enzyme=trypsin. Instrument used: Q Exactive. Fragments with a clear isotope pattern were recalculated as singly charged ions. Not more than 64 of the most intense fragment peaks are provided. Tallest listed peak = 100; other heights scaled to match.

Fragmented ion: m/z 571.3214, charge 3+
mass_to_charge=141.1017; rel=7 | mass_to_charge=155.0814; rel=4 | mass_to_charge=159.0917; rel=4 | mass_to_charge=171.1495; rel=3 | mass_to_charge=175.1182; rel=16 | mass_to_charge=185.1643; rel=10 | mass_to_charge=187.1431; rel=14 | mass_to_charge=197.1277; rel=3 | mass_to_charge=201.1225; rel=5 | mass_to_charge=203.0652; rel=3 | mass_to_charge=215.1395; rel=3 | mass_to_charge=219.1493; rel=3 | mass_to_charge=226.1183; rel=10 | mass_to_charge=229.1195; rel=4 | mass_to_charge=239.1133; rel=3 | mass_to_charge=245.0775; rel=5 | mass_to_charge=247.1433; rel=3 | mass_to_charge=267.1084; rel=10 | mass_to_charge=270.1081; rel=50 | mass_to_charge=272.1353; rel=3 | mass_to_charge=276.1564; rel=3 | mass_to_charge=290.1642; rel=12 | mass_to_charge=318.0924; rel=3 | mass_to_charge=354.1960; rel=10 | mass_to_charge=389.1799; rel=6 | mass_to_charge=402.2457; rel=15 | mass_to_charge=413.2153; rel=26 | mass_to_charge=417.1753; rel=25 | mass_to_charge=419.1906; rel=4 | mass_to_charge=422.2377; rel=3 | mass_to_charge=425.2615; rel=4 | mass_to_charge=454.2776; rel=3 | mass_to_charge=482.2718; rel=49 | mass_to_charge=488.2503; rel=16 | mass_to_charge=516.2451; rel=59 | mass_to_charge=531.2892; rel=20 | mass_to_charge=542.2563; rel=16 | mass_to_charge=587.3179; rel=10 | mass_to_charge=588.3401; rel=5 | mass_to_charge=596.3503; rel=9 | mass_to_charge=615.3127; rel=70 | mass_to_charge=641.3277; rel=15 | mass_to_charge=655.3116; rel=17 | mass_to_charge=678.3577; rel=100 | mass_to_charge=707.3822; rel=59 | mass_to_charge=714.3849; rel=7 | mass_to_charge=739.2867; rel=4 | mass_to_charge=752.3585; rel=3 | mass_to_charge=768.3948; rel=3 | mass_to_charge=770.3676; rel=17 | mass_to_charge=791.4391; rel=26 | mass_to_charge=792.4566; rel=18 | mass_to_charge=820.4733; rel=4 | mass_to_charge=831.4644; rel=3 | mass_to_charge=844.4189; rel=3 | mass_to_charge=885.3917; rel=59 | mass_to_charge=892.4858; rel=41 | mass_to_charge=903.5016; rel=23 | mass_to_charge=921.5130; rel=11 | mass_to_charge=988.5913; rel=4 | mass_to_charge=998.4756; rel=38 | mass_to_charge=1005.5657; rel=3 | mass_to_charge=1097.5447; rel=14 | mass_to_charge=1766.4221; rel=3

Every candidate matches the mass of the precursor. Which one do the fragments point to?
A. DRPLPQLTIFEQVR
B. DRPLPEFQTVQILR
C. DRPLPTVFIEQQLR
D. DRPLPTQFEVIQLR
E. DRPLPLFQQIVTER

Answer: A
Matches (b and y ions) = 14 for A, 4 for B, 4 for C, 4 for D and 4 for E.

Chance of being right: 99%
Assigned peaks: y5 (678.3577) | b6 (707.3822) | b4 (482.2718) | y7 (892.4858) | y6 (791.4391) | b8-H2O (903.5016) | y4 (531.2892) | y1 (175.1182) | y3 (402.2457) | b5 2+ (290.1642) | b8 (921.5130) | b6 2+ (354.1960) | b7 (820.4733) | a4 (454.2776) | y8 (1005.5657) | b2 (272.1353)